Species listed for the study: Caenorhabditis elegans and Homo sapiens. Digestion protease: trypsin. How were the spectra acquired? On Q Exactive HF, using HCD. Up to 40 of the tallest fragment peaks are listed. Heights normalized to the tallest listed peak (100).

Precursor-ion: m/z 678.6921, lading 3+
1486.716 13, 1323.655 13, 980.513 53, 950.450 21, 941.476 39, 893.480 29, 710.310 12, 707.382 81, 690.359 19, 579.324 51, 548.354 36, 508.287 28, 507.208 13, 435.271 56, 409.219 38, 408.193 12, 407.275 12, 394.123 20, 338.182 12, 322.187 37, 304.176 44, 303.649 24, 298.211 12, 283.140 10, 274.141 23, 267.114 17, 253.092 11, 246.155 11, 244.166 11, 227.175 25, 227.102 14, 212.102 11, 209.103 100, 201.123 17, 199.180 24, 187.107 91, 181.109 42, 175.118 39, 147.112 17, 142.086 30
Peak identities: {"y1": 175.12, "a2": 181.11, "internal LI-CO": 199.18, "internal LS": 201.12, "b2": 209.10, "internal LI": 227.18, "internal SK(cm)": 274.14, "internal ALI": 298.21, "b3-H2O": 304.18, "b3": 322.19, "y2": 338.18, "internal YDD": 394.12, "a4": 407.28, "y3": 409.22, "b4": 435.27, "internal IYDD": 507.21, "y4": 508.29, "b5": 548.35, "y5": 579.32, "y6-NH3": 690.36, "y6": 707.38, "y7": 893.48, "b8": 941.48, "y8": 980.51, "y11": 1323.66, "y12": 1486.72}
Leading candidate: HALIIYDDLSK(cm)QAVAYR, likely, 75%
Neutral mass: 2033.054 Da